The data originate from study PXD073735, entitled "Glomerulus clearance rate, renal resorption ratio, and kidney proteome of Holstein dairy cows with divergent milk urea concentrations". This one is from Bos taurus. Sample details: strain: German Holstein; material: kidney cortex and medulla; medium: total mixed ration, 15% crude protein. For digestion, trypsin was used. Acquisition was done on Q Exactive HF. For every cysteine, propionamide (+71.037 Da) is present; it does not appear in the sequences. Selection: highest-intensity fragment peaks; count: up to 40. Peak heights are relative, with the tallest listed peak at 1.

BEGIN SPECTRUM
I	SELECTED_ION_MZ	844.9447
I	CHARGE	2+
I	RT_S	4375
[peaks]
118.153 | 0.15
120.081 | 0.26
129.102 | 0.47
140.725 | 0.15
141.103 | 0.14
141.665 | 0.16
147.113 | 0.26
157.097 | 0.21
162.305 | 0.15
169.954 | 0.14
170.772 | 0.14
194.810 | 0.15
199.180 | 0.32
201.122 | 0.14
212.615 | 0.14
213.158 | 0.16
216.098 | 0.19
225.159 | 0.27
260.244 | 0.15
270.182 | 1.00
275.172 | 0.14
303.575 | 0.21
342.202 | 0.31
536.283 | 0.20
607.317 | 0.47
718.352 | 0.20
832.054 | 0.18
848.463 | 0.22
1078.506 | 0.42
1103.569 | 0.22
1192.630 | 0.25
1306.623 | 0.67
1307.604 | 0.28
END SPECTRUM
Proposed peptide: GVLLDIDDLQANQFK
Confidence: 0.99
PTMs: none
Precursor mass error: -1.9 ppm
Explained intensity: 57%
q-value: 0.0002
Source protein: IQ motif containing GTPase activating protein 2 (IQGAP2, A0AAA9TLU6)
Protein positions: 1494-1508
Taxon: Bos taurus
Stretches of unproven order: G1-V2, D5-I6, L9-Q10, N12-F14
Fragment ions: immonium F = 120.081, a2 = 129.102, y1 = 147.113, b2 = 157.097, int(VL) = 213.158, b3 = 270.182, int(LLD) = 342.202, y4 = 536.283, y5 = 607.317, y6-17 = 718.352, y7 = 848.463, y9 = 1078.506, y11 = 1306.623